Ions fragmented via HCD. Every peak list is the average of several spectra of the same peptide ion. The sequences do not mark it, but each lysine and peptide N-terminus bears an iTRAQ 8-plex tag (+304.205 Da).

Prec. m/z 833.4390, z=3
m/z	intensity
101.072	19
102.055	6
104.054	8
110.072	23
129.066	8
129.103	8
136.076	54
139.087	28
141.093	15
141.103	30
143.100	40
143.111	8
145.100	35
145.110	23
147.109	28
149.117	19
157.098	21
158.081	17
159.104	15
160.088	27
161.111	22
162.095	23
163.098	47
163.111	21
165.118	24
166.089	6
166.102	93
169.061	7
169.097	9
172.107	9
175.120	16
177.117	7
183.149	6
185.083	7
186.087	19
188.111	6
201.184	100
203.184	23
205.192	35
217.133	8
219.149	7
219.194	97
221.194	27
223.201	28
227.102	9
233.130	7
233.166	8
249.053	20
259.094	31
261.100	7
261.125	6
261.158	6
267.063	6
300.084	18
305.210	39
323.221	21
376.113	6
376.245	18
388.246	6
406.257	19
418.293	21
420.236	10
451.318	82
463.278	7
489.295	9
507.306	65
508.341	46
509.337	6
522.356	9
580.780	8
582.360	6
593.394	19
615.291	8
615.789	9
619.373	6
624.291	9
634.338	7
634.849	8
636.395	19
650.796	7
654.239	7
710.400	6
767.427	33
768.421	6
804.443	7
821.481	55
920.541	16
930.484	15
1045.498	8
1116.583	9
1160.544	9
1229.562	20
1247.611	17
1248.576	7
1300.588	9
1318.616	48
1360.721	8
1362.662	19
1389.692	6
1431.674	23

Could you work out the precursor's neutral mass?
Neutral mass: 2497.295 Da; formula: (m/z − 1.00728) × 3.

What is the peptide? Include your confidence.
TTPYYDN(+0.98)SALFVGQQGK (secure, 99%)

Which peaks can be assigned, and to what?
101.072 -> imm(Q), 136.076 -> imm(Y), 305.210 -> intact tag, 406.257 -> b1, 451.318 -> y1, 489.295 -> b2-H2O, 507.306 -> b2, 508.341 -> y2, 509.337 -> y2 iso1, 619.373 -> y3-NH3, 636.395 -> y3, 654.239 -> PYYDN(+0.98) internal, 767.427 -> b4, 768.421 -> b4 iso1, 804.443 -> y5-NH3, 821.481 -> y5, 920.541 -> y6, 930.484 -> b5, 1045.498 -> b6, 1160.544 -> b7, 1229.562 -> b8-H2O, 1300.588 -> b9-H2O, 1318.616 -> b9, 1431.674 -> b10

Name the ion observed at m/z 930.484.
That's b5 at m/z 930.484, in other words the first 5 residues (TTPYY), charge 1+.

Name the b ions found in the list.
b1, b2, b4, b5, b6, b7, b9 and b10.

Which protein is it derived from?
Putative ABC transporter arginine-binding protein 2 (artI, P30859), residues 101 to 117.